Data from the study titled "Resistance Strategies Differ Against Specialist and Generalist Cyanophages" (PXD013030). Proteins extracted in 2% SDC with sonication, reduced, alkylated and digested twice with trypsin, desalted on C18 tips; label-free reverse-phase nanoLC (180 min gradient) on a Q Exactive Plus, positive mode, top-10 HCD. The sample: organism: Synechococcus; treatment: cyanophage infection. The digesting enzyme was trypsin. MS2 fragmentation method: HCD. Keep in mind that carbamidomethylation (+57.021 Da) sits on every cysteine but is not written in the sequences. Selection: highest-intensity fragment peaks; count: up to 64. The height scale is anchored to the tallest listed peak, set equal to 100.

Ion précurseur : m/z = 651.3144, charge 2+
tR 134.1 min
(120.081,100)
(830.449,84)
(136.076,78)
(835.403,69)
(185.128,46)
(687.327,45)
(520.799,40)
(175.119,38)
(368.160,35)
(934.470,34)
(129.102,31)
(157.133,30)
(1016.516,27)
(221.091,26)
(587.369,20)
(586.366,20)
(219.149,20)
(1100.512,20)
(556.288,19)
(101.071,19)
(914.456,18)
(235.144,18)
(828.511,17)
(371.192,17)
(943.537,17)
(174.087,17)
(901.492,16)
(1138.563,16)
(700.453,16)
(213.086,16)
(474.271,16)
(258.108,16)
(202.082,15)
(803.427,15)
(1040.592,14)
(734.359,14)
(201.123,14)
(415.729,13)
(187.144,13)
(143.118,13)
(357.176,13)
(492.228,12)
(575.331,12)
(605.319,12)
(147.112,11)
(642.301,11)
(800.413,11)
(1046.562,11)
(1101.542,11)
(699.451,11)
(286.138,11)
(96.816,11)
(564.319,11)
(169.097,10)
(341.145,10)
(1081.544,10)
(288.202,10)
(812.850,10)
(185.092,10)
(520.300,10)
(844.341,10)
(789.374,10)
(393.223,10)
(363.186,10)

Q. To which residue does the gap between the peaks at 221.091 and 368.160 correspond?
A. Gap 147.069: phenylalanine (F), residue mass 147.068.

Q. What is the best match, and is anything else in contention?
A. YGFVTEIETDK
Conf.: 0.99

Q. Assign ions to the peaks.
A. 120.08 (imm(F)) | 136.08 (imm(Y)) | 835.40 (y7) | 368.16 (b3) | 934.47 (y8) | 129.10 (y1-18) | 221.09 (b2) | 1138.56 (y10) | 734.36 (y6) | 492.23 (y4) | 605.32 (y5) | 147.11 (y1) | 1081.54 (y9) | 363.19 (y3)

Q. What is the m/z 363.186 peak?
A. The peak at m/z 363.186 is the ion y3, which here means the last 3 residues (TDK), charge 1+.

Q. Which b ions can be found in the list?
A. b2 and b3.

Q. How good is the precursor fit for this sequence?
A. The m/z calculates to 651.3166, so the error is -3.4 ppm.